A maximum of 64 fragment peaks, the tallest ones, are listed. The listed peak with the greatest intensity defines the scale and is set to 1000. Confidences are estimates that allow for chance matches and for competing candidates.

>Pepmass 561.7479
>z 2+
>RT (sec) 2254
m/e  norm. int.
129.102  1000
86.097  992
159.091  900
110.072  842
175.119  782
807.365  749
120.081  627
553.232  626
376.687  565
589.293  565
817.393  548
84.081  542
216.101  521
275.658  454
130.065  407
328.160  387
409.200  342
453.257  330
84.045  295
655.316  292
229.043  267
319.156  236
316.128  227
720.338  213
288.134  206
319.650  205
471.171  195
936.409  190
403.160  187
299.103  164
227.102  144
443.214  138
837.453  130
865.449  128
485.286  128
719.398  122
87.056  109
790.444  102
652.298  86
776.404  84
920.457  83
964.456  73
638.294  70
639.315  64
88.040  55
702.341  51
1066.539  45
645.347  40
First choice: WESMPTTDR - high
PTMs: none | Calculated mass: 1121.4812 Da | Backbone bonds with an ion: 5 of 8 | From protein: Zinc finger protein 655 (Znf655, Q9CZP3) | Precursor neutral mass: 1121.481 Da | Residues the ladder does not order: P5-D8
Fragment ions: Imm-E-H2O (84.045), Imm-D (88.040), Imm-W (159.091), y1 (175.119), a2 (288.134), b2 (316.128), b3 (403.160), parent-NH3(2+) (553.232), y5 (589.293), y6 (720.338), y7 (807.365), y8 (936.409)

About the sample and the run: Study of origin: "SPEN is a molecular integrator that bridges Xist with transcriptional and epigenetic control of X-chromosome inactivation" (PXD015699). Sample species: Mus musculus. The sample: material: nuclear extract; extract: GFP-trap immunoprecipitate. The proteins had been digested by trypsin. Acquisition details: instrument Q Exactive HF-X, fragmentation HCD.